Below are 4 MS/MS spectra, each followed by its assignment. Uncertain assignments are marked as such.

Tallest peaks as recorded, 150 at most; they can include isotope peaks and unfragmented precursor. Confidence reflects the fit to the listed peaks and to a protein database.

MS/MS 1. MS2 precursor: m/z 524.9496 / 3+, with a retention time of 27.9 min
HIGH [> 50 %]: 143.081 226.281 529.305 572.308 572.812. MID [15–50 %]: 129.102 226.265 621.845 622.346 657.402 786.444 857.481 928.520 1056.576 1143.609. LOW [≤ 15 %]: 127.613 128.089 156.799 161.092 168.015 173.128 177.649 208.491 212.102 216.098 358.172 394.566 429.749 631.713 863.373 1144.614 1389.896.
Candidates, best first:
  AASTVSGAAAEKPTGVR: 99%
Monoisotopic mass: 1571.8267 Da; Intensity explained: 61%; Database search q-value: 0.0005; Neutral mass: 1571.827 Da; Termini: one end was not made by the enzyme
Peak annotations:
143.08: b2
212.10: b3-H2O
216.10: SGA internal
529.31: y5
572.31: y12++
572.81: y12++ isotope
621.85: y13++
622.35: y13++ isotope
657.40: y6
786.44: y7
857.48: y8
928.52: y9
1056.58: y11
1143.61: y12
1144.61: y12 isotope

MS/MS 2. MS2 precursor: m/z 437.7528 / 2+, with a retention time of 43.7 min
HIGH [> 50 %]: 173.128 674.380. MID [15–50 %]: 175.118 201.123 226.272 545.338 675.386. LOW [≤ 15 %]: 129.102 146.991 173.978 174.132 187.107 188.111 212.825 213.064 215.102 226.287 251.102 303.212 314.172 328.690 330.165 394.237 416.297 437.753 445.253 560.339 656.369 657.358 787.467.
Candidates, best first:
  SLEQ(deam)IKR: 99%
Monoisotopic mass: 873.4920 Da; Intensity explained: 78%; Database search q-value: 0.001; Neutral mass: 873.491 Da
Peak annotations:
173.13: a2
174.13: a2 isotope
175.12: y1
201.12: b2
303.21: y2
328.69: y5-H2O++
330.17: b3
394.24: y6++
416.30: y3
437.75: p++
545.34: y4
656.37: y5-H2O
657.36: y5-NH3
674.38: y5
675.39: y5 isotope
787.47: y6

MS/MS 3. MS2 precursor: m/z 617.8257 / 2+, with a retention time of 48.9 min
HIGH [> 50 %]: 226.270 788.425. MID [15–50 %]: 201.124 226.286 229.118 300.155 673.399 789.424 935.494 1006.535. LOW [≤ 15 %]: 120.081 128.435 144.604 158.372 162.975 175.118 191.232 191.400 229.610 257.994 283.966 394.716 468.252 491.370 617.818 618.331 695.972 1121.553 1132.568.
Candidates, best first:
  LDAFN(deam)EQLKR: 98%
Monoisotopic mass: 1233.6354 Da; Intensity explained: 53%; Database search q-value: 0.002; Neutral mass: 1233.637 Da
Peak annotations:
120.08: Imm-F
175.12: y1
201.12: a2
229.12: b2
300.16: b3
394.72: y6++
468.25: y7++
673.40: y5
788.43: y6
789.42: y6 isotope
935.49: y7
1006.54: y8
1121.55: y9

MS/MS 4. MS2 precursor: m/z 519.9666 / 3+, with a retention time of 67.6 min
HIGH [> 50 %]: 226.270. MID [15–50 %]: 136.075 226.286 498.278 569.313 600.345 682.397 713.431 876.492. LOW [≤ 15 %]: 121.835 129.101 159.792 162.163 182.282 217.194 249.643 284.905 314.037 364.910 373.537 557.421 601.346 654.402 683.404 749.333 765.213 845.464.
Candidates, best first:
  RVNQAIYLLT(-h2o)TGAR: 20%
  RVNQAIYLLTT(-h2o)GAR: 20%
Neutral mass: 1556.878 Da
Peak annotations, taking the likeliest candidate:
136.08: Imm-Y
249.64: b4++
498.28: b4
569.31: b5
600.35: y6
601.35: y6 isotope
654.40: a6
682.40: b6
683.40: b6 isotope
713.43: y7
845.46: b7
876.49: y8

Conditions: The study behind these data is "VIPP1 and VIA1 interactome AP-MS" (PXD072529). Species in the dataset: Synechocystis sp. PCC 6803 and Chlamydomonas reinhardtii. The sample: extract: co-immunoprecipitation eluate, in-gel trypsin digest. Protein digestion was performed with trypsin. The technique used to fragment the peptides was HCD.